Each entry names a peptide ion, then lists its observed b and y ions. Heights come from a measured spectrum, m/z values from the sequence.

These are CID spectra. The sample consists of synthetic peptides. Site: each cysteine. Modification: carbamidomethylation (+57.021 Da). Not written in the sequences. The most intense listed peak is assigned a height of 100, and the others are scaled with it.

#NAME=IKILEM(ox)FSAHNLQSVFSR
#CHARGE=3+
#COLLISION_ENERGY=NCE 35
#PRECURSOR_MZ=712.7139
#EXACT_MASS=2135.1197
#;mz;Rel. Int.;label
1;242.186;7;b2
2;262.151;1;y2
3;298.164;1;y5^2+
4;355.270;5;b3
5;409.219;4;y3
6;418.735;1;y7^2+
7;468.354;3;b4
8;475.756;1;y8^2+
9;508.288;3;y4
10;544.286;6;y9^2+
11;579.804;9;y10^2+
12;593.818;8;b10^2+
13;595.320;12;y5
14;597.397;6;b5
15;623.320;18;y11^2+
16;650.840;17;b11^2+
17;696.855;4;y12^2+
18;707.382;2;b12^2+
19;723.378;12;y6
20;744.432;2;b6
21;770.372;14;y13^2+
22;771.411;11;b13^2+
23;814.927;2;b14^2+
24;834.894;16;y14^2+
25;836.462;13;y7
26;864.461;3;b15^2+
27;891.501;37;b7
28;947.978;100;y16^2+
29;950.505;12;y8
30;978.533;1;b8
31;981.511;2;b17^2+
32;1012.025;2;y17^2+
33;1049.570;4;b9
34;1087.564;3;y9

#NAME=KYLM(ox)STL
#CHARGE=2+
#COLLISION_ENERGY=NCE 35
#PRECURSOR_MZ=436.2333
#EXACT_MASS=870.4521
#;mz;Rel. Int.;label
1;132.102;17;y1
2;233.150;9;y2
3;292.166;9;b2
4;320.182;30;y3
5;370.686;41;b6^2+
6;405.250;30;b3
7;467.217;26;y4
8;552.285;50;b4
9;580.301;70;y5
10;639.317;9;b5
11;740.365;100;b6

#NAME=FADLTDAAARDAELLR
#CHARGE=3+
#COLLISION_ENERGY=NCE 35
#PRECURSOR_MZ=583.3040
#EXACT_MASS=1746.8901
#;mz;Rel. Int.;label
1;219.113;6;b2
2;334.140;7;b3
3;447.224;3;b4
4;472.270;2;y8^2+
5;507.788;2;y9^2+
6;530.330;2;y4
7;543.307;6;y10^2+
8;548.271;1;b5
9;601.367;14;y5
10;651.344;39;y12^2+
11;707.886;18;y13^2+
12;716.394;1;y6
13;765.400;100;y14^2+
14;800.918;9;y15^2+
15;805.373;1;b8

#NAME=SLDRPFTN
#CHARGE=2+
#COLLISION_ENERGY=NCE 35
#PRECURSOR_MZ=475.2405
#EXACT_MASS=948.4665
#;mz;Rel. Int.;label
1;201.123;27;b2
2;234.108;15;y2
3;316.150;7;b3
4;381.177;2;y3
5;409.214;10;b7^2+
6;431.725;4;y7^2+
7;569.304;1;b5
8;634.331;11;y5
9;716.373;25;b6
10;749.358;100;y6
11;817.420;49;b7

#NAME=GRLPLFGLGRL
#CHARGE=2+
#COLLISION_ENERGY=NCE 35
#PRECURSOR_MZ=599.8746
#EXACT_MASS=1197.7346
#;mz;Rel. Int.;label
1;214.130;31;b2
2;327.214;15;b3
3;436.771;15;y8^2+
4;515.330;31;y5
5;534.327;100;b10^2+
6;537.351;15;b5
7;662.398;31;y6
8;684.419;23;b6
9;741.441;15;b7
10;775.482;8;y7
11;854.525;23;b8
12;872.535;92;y8
13;911.546;15;b9
14;985.619;54;y9

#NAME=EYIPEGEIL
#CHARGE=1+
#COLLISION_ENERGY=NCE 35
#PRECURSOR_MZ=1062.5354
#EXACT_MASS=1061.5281
#;mz;Rel. Int.;label
1;632.293;2;b5
2;657.345;100;y6
3;689.314;2;b6
4;770.429;13;y7
5;818.357;22;b7
6;931.441;47;b8